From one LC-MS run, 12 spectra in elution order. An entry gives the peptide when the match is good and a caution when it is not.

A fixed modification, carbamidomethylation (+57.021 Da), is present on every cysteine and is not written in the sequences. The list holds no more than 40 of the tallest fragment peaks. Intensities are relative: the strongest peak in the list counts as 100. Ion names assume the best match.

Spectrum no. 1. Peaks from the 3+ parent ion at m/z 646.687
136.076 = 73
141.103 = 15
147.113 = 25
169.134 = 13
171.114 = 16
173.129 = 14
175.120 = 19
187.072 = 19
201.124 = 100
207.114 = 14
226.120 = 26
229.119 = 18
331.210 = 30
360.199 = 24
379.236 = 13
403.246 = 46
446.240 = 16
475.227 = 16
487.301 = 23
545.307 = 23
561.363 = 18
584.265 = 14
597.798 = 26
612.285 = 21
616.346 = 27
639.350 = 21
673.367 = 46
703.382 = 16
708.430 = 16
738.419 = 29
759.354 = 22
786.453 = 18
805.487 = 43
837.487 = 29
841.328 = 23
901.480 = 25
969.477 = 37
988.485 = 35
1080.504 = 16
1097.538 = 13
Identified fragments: no ion series assigned
Proposed sequence: none found

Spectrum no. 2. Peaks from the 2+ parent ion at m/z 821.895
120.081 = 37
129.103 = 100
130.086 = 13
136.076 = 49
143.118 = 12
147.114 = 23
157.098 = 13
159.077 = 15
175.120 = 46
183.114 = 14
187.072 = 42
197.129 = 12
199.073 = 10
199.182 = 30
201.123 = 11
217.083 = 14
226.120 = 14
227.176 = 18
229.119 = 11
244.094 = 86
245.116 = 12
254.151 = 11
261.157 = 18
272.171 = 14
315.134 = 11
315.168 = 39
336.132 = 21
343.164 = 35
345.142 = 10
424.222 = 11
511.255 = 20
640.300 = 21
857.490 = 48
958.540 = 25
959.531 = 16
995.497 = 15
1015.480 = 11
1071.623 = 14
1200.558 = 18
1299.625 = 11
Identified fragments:
y1 +K 147.114
y3 +GG 261.157
y4 +Y 424.222
y5 +S 511.255
y6 +E 640.300
y9 +EFV 1015.480
y11 +GQ 1200.558
y12 +V 1299.625
b2 +DA 187.072
b3 +G 244.094
b4 +V 343.164
y1-18 129.103
y1-17 130.086
a2 159.077
a4 315.168
int. GV 157.098
int. ES-18 199.073
int. VE-28 201.123
int. ES 217.083
int. VE 229.119
int. GQE 315.134
immonium F 120.081
immonium Y 136.076
Proposed sequence: DAGVVGQEFVESYGGK isolated at M+1 - confident, 99%
Modifications: none; Molecular formula: C72H108N18O26; Order taken from the database: D1-A2, G6-Q7, E8-V10

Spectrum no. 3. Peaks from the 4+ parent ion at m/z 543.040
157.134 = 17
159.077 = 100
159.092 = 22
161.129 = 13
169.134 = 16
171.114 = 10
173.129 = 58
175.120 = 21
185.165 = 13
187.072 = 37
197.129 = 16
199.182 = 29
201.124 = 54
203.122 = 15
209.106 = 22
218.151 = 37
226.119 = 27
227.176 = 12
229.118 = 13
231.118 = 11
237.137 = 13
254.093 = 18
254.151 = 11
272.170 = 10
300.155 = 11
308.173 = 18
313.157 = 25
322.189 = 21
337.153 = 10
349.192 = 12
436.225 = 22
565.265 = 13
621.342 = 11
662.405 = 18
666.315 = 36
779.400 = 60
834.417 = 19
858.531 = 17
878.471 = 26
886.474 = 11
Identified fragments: no ion series assigned
Proposed sequence: no confident match

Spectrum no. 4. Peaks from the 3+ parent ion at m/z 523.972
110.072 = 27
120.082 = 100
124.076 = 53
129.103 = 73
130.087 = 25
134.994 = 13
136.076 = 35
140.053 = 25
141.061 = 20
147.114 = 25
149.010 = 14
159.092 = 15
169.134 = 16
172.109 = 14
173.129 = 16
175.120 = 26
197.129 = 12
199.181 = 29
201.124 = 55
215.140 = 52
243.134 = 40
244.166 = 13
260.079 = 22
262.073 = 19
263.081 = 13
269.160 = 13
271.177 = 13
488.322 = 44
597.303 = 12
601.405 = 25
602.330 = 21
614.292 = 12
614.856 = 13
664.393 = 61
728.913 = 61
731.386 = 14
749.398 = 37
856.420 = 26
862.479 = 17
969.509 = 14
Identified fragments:
y4 488.322
y5 +L 601.405
y10^2 614.856
y11^2 +V 664.393
y12^2 +E 728.913
b2 +IE 243.134
b7 856.420
b8 +L 969.509
y1-17 172.109
y2-17 271.177
a2 215.140
Proposed sequence: IEVNRDELLSIVR(me) - likely, 75%

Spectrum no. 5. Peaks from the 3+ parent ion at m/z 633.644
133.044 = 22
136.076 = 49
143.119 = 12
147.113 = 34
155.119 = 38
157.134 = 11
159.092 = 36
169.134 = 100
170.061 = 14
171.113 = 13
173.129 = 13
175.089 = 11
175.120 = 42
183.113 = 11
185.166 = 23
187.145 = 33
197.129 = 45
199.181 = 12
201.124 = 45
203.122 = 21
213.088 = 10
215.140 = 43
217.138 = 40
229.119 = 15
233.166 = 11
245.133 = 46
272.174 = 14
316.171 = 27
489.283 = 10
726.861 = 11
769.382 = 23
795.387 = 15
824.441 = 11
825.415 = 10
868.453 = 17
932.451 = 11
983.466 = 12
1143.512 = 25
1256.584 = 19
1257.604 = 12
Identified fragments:
y1 +R 175.120
y6 769.382
y7 +V 868.453
y8 +D 983.466
y9 +C 1143.512
y10 +I 1256.584
y12^2 +PV 726.861
b2 +LM 245.133
b3 +A 316.171
a2 217.138
immonium C(cam) 133.044
immonium W 159.092
Proposed sequence: LMAMPVICDVGHE(me)AWR - probable, 85%
Modifications: methylation on E13; Molecular formula: C83H131N23O22S3; Order taken from the database: L1-M2, P5-V6, G11-W15

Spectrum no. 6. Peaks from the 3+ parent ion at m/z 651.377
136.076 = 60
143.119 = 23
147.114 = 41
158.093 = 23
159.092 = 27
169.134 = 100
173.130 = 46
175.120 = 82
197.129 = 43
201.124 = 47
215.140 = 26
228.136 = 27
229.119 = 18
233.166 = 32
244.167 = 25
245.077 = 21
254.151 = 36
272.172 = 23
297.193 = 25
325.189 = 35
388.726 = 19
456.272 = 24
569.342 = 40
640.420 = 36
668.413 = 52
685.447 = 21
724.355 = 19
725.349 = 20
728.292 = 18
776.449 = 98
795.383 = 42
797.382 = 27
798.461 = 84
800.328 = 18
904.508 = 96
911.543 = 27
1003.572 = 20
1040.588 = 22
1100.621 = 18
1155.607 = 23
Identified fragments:
y1 +R 175.120
y6 798.461
y9 +DEI 1155.607
b5 569.342
b6 +V 668.413
b8 +KD 911.543
b8^2 456.272
b9 +E 1040.588
y1-17 158.093
a6 640.420
immonium Y 136.076
Proposed sequence: LRDLAVKDEIFSLYLR isolated at M+1 - probable, 90%
Modifications: none; Molecular formula: C90H147N23O25; Order taken from the database: L1-A5, F11-L15

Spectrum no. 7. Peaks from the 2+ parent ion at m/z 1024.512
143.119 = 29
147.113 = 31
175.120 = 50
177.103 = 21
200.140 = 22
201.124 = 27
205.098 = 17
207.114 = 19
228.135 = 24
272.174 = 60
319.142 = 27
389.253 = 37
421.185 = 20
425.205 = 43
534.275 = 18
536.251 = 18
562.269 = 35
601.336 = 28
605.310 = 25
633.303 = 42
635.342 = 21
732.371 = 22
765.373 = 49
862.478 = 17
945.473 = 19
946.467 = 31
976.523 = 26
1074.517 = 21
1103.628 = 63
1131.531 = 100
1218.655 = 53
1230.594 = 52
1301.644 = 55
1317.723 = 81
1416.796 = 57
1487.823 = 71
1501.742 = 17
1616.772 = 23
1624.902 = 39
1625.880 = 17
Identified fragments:
y1 +R 175.120
y5 601.336
y8 +TEN 945.473
y9 +E 1074.517
y10 +G 1131.531
y11 +V 1230.594
y12 +A 1301.644
y14 +SL 1501.742
y15 +D 1616.772
b2 +GF 205.098
b3 +N 319.142
a2 177.103
int. AVG 228.135
Proposed sequence: GFNIDSLAVGETENPD(me)LSR - possible, 40%; else GFNIDSLAVGETENPDLSR(me) - unlikely, 25%
Same sequence; the site is what is uncertain.

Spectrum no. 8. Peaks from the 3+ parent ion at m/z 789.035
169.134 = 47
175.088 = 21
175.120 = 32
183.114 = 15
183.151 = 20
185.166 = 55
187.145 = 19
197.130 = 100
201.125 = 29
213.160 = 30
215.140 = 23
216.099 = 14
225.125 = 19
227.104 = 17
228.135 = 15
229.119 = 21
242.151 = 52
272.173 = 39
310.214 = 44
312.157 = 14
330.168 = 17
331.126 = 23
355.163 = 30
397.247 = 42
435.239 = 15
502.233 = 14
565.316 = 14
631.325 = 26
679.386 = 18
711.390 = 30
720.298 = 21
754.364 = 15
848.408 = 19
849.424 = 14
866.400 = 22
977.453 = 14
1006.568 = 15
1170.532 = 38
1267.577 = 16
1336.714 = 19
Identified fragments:
y9 1170.532
b2 +VL 213.160
y5-18 631.325
a2 185.166
Proposed sequence: VLTNDFATAFDPCTYW(ox)DGKK - unlikely, 25%

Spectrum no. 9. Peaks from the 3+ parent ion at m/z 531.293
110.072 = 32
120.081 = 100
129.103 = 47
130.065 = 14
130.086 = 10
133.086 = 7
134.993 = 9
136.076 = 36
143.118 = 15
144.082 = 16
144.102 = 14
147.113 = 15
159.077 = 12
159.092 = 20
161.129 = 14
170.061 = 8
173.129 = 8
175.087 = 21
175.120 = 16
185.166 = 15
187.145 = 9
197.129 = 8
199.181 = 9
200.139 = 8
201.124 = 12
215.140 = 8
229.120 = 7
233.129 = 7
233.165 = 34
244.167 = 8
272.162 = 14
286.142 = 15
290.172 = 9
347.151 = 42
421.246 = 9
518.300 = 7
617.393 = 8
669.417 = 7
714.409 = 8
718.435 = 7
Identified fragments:
y1 +K 147.113
y2 +E(me) 290.172
y5 +TLI 617.393
y6 +T 718.435
y1-18 129.103
y1-17 130.086
y2-18 272.162
a2 233.165
int. IDG 286.142
immonium F 120.081
Proposed sequence: FIDGIQEATTLIE(me)K - unlikely, 35%

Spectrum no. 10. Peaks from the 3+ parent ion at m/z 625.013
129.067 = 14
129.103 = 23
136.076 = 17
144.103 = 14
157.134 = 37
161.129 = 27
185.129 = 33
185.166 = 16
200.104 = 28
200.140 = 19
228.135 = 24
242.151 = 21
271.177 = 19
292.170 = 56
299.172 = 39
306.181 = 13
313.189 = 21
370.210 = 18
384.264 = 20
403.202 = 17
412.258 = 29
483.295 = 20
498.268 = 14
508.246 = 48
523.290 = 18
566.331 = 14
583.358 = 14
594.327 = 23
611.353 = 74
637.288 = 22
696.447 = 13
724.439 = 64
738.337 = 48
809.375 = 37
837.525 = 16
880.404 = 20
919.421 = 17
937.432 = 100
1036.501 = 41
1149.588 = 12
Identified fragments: no ion series assigned
Proposed sequence: unassigned

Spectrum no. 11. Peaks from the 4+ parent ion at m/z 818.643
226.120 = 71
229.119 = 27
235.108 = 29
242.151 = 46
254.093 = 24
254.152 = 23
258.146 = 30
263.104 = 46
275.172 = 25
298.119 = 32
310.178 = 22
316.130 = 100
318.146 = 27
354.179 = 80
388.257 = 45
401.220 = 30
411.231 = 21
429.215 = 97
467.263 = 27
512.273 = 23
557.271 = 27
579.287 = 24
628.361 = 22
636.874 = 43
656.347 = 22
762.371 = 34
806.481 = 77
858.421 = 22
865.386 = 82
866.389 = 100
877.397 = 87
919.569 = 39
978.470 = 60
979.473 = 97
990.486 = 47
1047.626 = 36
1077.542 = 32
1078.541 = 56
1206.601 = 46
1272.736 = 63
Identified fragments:
y2 +YK 310.178
y3 +T 411.231
y4 +T 512.273
y6 +SY 762.371
y7 +D 877.397
y8 +I 990.486
b8 858.421
Proposed sequence: ALDKDSIDIFDFHWFDDSIIDSYTTYK isolated at M+1 - probable, 90%
Modifications: none; Molecular formula: C152H212N32O49; Order taken from the database: A1-D8, I9-I19, S22-Y23, Y26-K27

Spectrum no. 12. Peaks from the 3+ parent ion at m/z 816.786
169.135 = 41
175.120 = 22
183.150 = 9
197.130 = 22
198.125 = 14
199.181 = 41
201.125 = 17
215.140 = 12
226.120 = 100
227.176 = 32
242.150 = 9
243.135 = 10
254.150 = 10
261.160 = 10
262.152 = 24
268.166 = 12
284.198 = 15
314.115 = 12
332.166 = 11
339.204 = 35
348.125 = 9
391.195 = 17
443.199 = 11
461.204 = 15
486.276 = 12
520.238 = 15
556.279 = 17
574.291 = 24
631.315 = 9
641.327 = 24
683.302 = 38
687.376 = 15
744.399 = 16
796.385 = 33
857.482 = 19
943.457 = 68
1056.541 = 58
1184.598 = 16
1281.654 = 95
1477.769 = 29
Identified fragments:
y1 +R 175.120
y2 +S 262.152
y3 +E 391.195
y4 +E 520.238
y5 +Y 683.302
y6 +L 796.385
y7 +F 943.457
y8 +I 1056.541
y9 +Q 1184.598
y10 +P 1281.654
y10^2 641.327
y12 +PV 1477.769
b2 +LI 227.176
b5 +ESM 574.291
b6 +I 687.376
b8 +IG 857.482
b5-18 556.279
a2 199.181
int. PV-28 169.135
int. PV 197.130
int. PQ-28 198.125
int. IE-28 215.140
int. PQ 226.120
int. QI 242.150
int. IE 243.135
int. IF 261.160
int. GLP 268.166
int. IIG 284.198
int. SMI 332.166
int. PQI 339.204
int. ESM 348.125
int. IESM 461.204
int. PQIF 486.276
Proposed sequence: LIESMIIGLPVPQIFLYEESR isolated at M+1 - confident, 99%
Modifications: none; Molecular formula: C114H183N25O32S; Order taken from the database: E3-M5, I7-G8, P10-V11

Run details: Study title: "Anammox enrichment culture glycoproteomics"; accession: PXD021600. The study's record names Candidatus Kuenenia stuttgartensis and Candidatus Brocadia sapporoensis. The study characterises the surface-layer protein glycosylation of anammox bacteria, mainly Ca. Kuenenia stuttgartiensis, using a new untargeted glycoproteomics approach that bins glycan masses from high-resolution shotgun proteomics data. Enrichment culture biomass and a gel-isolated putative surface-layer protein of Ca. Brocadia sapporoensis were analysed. Sample conditions: material: enrichment culture biomass. The protease here was trypsin. Spectra were acquired by HCD fragmentation; the instrument was Q Exactive.